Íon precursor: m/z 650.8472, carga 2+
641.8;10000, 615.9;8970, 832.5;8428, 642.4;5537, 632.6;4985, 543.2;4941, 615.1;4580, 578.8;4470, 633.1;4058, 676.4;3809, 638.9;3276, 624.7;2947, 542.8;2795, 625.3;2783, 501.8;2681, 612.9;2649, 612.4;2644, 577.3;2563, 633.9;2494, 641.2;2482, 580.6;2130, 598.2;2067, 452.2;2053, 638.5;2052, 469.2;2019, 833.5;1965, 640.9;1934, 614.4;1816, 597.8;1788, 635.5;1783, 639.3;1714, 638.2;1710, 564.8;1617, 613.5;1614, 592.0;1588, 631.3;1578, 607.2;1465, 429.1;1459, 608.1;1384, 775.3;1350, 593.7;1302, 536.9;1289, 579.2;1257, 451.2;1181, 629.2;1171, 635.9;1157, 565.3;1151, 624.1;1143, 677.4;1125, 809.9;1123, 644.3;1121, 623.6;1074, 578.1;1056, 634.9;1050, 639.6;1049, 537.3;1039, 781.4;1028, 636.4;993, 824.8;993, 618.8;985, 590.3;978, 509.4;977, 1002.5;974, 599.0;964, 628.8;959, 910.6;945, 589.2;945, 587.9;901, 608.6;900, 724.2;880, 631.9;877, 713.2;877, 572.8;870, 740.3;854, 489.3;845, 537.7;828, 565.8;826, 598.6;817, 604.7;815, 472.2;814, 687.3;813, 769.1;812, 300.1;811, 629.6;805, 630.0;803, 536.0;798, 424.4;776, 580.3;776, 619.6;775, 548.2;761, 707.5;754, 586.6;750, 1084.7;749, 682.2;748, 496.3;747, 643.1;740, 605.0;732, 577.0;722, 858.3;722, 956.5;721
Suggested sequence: SGPNLGVVSSEVR
Confidence: 0.99
Modified residues: none
Calculated monoisotopic mass: 1299.6783 Da
Intensity explained: 23%
Backbone bonds with an ion: 4 of 12
From protein: Mediator of RNA polymerase II transcription subunit 18 (MED18, Q9SJZ6)
Order taken from the database: S1-G2, P3-L5, G6-V7, S9-R13
Peaks accounted for: {"577.3": "y5", "676.4": "y6", "832.5": "y8", "578.8": "y11(2+)", "469.2": "b5", "625.3": "b7", "451.2": "b5-H2O", "452.2": "b5-NH3", "707.5": "b8-NH3", "641.8": "p-H2O(2+)", "677.4": "y6 M+1", "833.5": "y8 M+1"}

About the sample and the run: Sample origin: Arabidopsis thaliana. Seedlings grown 12 days on Cu-sufficient or Cu-deficient plates; TST-AGO1 complexes purified on Strep-Tactin XT; short SDS-PAGE, in-gel trypsin digestion, C18 desalting; nanoLC C18 60 min gradient, Orbitrap Fusion positive DDA Top50 with CID ion-trap MS/MS. Recorded for this sample: strain: Col-0; material: seedlings; time: 12 days growth; extract: Strep-Tactin affinity purification of TST-AGO1 complexes. The proteins were cleaved with trypsin. Recorded with CID fragmentation (instrument: Orbitrap Fusion). Fragments were measured at unit resolution, so match them within 0.5 m/z.